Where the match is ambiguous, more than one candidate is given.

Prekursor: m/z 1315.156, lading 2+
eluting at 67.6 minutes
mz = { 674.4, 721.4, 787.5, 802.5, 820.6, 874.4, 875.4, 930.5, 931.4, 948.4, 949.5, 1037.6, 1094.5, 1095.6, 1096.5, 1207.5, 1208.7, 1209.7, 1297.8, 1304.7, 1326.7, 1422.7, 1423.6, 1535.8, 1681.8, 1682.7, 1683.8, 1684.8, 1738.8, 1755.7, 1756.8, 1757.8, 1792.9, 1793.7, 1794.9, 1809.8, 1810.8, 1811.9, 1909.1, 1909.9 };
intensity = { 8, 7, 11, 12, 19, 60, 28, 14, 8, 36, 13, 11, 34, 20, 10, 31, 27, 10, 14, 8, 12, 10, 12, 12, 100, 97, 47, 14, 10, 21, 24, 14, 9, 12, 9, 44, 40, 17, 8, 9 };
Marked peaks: 674.4 is y5; 787.5 is y6 +L; 874.4 is y7 +S; 1037.6 is y8 +Y; 1094.5 is y9 +G; 1207.5 is y10 +L; 1681.8 is y14; 1809.8 is y15 +Q; 1909.1 is y16 +V; 721.4 is b6; 820.6 is b7 +V; 948.4 is b8 +Q; 1422.7 is b12; 1535.8 is b13 +L; 1755.7 is b15 +GY; 1792.9 is y15-NH3; 802.5 is b7-H2O; 930.5 is b8-H2O; 1738.8 is b15-NH3; 875.4 is y7 isotope; 949.5 is b8 isotope; 1095.6 is y9 isotope; 1208.7 is y10 isotope; 1682.7 is y14 isotope; 1756.8 is b15 isotope; 1793.7 is y15-NH3 isotope; 1810.8 is y15 isotope; 1909.9 is y16 isotope
ID: VIDETYVQPDYVLGYSLNQEQR (prob. 90%)
Calculated mass: 2628.2708 Da
Explained intensity: 81%
Bond coverage: 9 of 21
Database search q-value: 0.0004
Stretches of unproven order: V1-Y6, P9-V12, N18-R22

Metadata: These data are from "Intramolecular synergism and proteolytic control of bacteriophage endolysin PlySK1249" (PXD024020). Organisms in this study: Streptococcus agalactiae FSL S3-026 and Streptococcus dysgalactiae subsp. equisimilis SK1249. Enzyme: trypsin. Fragment masses are of low resolution, good to about 0.5 m/z.